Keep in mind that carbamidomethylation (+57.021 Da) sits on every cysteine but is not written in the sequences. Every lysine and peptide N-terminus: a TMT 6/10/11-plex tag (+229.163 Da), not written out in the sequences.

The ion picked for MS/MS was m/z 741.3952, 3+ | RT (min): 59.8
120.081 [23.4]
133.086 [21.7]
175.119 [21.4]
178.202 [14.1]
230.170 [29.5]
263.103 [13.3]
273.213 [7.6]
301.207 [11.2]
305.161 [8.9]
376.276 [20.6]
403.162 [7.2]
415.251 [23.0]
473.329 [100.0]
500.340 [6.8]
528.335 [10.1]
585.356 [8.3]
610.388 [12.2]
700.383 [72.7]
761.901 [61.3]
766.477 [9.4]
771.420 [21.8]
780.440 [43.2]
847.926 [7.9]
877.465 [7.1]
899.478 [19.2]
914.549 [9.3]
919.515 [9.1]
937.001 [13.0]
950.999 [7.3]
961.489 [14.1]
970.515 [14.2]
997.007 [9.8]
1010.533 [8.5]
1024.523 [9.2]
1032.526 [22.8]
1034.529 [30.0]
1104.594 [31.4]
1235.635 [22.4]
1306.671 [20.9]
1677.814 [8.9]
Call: ANIGDAQAMGQRPITFFR [0.99]
Elemental formula: C95[13C]4H157N28[15N]O27S | Calculated mass: 2221.1629 Da | Precursor error: +0.4 ppm | Intensity explained: 64% | Backbone bonds with an ion: 12 of 17 | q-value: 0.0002 | Taxon: Mus musculus | Measured neutral mass: 2221.164 Da | Order not shown by the fragments: M9-R12, P13-T15
Identified fragments:
120.081 [23.4] "imm F"
133.086 [21.7] "n/a"
175.119 [21.4] "y1"
178.202 [14.1] "n/a"
230.170 [29.5] "cleaved tag"
263.103 [13.3] "n/a"
273.213 [7.6] "a1"
301.207 [11.2] "b1"
305.161 [8.9] "y2-17"
376.276 [20.6] "n/a"
403.162 [7.2] "n/a"
415.251 [23.0] "b2"
473.329 [100.0] "n/a"
500.340 [6.8] "a3"
528.335 [10.1] "b3"
585.356 [8.3] "b4"
610.388 [12.2] "n/a"
700.383 [72.7] "b5"
761.901 [61.3] "y13^2"
766.477 [9.4] "n/a"
771.420 [21.8] "b6"
780.440 [43.2] "y6"
847.926 [7.9] "y15^2"
877.465 [7.1] "b15^2"
899.478 [19.2] "b7"
914.549 [9.3] "n/a"
919.515 [9.1] "y7-17"
937.001 [13.0] "n/a"
950.999 [7.3] "b16^2"
961.489 [14.1] "y17^2"
970.515 [14.2] "b8"
997.007 [9.8] "n/a"
1010.533 [8.5] "n/a"
1024.523 [9.2] "b17^2"
1032.526 [22.8] "n/a"
1034.529 [30.0] "n/a"
1104.594 [31.4] "y9-17"
1235.635 [22.4] "y10-17"
1306.671 [20.9] "y11-17"
1677.814 [8.9] "y15-17"

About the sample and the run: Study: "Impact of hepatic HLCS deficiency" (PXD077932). Species: Mus musculus. Recorded for this sample: run type: fraction series; material: liver; genotype: Hlcs floxed; time: 24 h fasted; tmt mix: eGFP-injected control and iCre-injected Hlcs liver knockout; fraction: 7. enzyme=trypsin. Measured on Orbitrap Fusion Lumos (HCD).